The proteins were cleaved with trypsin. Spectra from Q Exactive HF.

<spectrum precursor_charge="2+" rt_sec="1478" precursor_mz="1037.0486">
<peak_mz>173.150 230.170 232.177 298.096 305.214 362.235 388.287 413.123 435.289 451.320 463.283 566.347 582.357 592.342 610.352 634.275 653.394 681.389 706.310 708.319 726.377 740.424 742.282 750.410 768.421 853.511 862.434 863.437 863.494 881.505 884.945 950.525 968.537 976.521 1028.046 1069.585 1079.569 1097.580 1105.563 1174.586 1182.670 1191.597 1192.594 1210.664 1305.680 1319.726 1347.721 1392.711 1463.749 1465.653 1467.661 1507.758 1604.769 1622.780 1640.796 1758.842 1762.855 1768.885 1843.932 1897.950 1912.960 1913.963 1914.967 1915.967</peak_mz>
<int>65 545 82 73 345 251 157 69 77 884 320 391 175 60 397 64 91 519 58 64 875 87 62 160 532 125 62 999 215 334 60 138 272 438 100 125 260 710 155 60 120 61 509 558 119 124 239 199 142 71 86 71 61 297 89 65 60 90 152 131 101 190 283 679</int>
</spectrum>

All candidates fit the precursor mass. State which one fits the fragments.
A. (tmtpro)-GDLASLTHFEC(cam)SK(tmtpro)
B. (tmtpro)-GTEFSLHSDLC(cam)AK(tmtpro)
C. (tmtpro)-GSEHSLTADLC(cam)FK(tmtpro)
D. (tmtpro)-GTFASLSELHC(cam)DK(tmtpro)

D, sequence (tmtpro)-GTFASLSELHC(cam)DK(tmtpro).

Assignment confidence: high
Identified fragments: 451.320: y1 | 566.347: y2 | 726.377: y3 | 863.437: y4 | 976.521: y5 | 1105.563: y6 | 1192.594: y7 | 1305.680: y8 | 1392.711: y9 | 1463.749: y10 | 362.235: b1 | 463.283: b2 | 610.352: b3 | 681.389: b4 | 768.421: b5 | 881.505: b6 | 968.537: b7 | 1097.580: b8 | 1210.664: b9 | 1347.721: b10 | 1507.758: b11 | 1622.780: b12 | 1174.586: y7-18 | 592.342: b3-18 | 750.410: b5-18 | 863.494: b6-18 | 950.525: b7-18 | 1079.569: b8-18 | 1604.769: b12-18 | 435.289: a2 | 582.357: a3 | 653.394: a4 | 740.424: a5 | 853.511: a6 | 1069.585: a8 | 1182.670: a9 | 1319.726: a10 | 1028.046: p-18^2+ | 298.096: internal HC(cam) | 413.123: internal HC(cam)D | 305.214: tag ion